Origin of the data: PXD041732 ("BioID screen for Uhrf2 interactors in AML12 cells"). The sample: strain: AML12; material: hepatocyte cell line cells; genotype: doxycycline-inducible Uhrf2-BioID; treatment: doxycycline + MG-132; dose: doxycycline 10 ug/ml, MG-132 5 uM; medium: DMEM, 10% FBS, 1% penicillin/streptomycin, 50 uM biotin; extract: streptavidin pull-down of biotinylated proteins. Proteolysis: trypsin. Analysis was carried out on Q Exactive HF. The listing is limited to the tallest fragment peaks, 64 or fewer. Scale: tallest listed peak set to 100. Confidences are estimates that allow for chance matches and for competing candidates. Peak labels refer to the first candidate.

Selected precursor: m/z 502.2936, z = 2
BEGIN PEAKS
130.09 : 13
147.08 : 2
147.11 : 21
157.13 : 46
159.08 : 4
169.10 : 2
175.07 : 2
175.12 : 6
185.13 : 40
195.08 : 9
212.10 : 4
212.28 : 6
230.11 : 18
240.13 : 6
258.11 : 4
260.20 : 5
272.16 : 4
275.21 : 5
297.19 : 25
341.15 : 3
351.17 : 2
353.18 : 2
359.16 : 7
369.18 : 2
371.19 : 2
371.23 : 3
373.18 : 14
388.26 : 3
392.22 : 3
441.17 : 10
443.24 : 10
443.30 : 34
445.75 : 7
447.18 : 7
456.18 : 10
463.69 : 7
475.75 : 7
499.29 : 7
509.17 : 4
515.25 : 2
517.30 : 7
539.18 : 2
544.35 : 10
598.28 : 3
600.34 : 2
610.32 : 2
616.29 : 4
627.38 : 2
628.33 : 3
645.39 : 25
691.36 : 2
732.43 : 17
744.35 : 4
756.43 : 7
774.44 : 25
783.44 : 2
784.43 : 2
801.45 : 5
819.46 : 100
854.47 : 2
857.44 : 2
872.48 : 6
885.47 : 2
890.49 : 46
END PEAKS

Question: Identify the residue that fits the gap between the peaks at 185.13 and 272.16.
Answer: The two peaks differ by 87.03; this matches serine (S), residue mass 87.03.

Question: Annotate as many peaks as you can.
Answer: y(8) (819.46), a(2) (157.13), y(9) (890.49), b(2) (185.13), y(4) (443.30), y(6) (645.39), int. PAK (297.19), y(1) (147.11), y(7) (732.43), y(1)-NH3 (130.09), y(5) (544.35), y(9)++ (445.75), y(9)-H2O (872.48), y(2) (275.21), y(8)-H2O (801.45), b(3) (272.16), int. AS (159.08), int. PA (169.10), int. SS (175.07), int. TTPA (371.19), int. SS-CO (147.08), y(6)-H2O (627.38)

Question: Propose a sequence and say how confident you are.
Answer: IASSTTPAKK (0.99)
Further peaks fit a co-eluting peptide: TQEKEQIK (2+, m/z 502.27): b(2) (230.11), y(2) (260.20), b(3) (359.16), y(3) (388.26), y(4) (517.30), b(5) (616.29), b(6) (744.35), y(6) (774.44), b(7) (857.44)